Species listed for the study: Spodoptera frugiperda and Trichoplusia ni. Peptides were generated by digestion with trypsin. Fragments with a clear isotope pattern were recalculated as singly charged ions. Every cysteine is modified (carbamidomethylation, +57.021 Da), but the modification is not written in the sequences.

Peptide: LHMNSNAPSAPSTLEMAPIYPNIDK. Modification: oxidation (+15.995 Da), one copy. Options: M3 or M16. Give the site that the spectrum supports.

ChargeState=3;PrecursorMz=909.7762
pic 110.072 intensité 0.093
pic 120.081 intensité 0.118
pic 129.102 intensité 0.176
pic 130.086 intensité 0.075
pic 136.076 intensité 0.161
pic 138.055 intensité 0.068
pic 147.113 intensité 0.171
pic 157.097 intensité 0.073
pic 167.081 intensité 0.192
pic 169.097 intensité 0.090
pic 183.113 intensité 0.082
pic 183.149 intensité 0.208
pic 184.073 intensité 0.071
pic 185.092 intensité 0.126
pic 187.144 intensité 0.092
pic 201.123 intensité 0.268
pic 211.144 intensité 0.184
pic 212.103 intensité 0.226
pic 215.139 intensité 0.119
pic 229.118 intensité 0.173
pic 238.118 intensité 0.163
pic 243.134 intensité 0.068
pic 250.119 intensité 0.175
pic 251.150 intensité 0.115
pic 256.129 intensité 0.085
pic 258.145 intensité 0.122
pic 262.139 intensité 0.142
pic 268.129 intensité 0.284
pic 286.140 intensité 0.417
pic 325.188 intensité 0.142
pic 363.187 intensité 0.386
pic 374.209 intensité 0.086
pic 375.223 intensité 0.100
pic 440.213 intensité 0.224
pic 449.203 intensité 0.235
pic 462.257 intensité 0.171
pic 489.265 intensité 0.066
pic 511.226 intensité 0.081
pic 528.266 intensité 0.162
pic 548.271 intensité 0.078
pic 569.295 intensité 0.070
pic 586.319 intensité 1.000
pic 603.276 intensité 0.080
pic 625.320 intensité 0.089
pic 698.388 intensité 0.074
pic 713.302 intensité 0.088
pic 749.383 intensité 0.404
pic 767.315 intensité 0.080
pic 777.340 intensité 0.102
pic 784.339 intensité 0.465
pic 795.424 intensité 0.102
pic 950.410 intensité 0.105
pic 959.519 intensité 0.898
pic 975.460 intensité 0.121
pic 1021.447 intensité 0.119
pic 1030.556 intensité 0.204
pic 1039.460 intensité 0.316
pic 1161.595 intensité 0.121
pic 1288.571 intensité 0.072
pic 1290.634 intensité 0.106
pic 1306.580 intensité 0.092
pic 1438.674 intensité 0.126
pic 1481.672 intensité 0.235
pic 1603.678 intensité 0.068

The signal assigned to b7 at 784.339, b10 at 1039.460 and y10 at 1161.595 is compatible with M3 and not with M16. The site is M3, and the peptide is written LHM(ox)NSNAPSAPSTLEMAPIYPNIDK.

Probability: 99%
Ions assigned: 110.07 (imm(H)), 129.10 (y1-H2O), 130.09 (y1-NH3), 136.08 (imm(Y)), 147.11 (y1), 157.10 (internal PS-CO), 167.08 (internal PS-H2O), 169.10 (internal AP), 183.15 (internal PI-CO), 185.09 (internal PS), 187.14 (internal TL-CO), 201.12 (internal ID-CO), 211.14 (internal PI), 212.10 (internal PN), 215.14 (internal TL), 229.12 (internal ID), 238.12 (internal APS-H2O), 243.13 (internal LE), 251.15 (b2), 256.13 (internal APS), 262.14 (y2), 268.13 (internal PST-H2O), 286.14 (internal PST), 325.19 (internal PNI), 374.21 (internal PIY), 375.22 (y3), 440.21 (internal PNID), 489.27 (y4), 511.23 (b10-H2O^2+), 528.27 (internal PSTLE), 569.30 (y5-NH3), 586.32 (y5), 603.28 (b12-H2O^2+), 698.39 (internal PIYPNI), 713.30 (b6), 749.38 (y6), 767.32 (b7-NH3), 784.34 (b7), 950.41 (b9-H2O), 959.52 (y8), 975.46 (b10-CH4SO), 1021.45 (b10-H2O), 1030.56 (y9), 1039.46 (b10), 1161.60 (y10), 1290.63 (y11), 1306.58 (b13-H2O)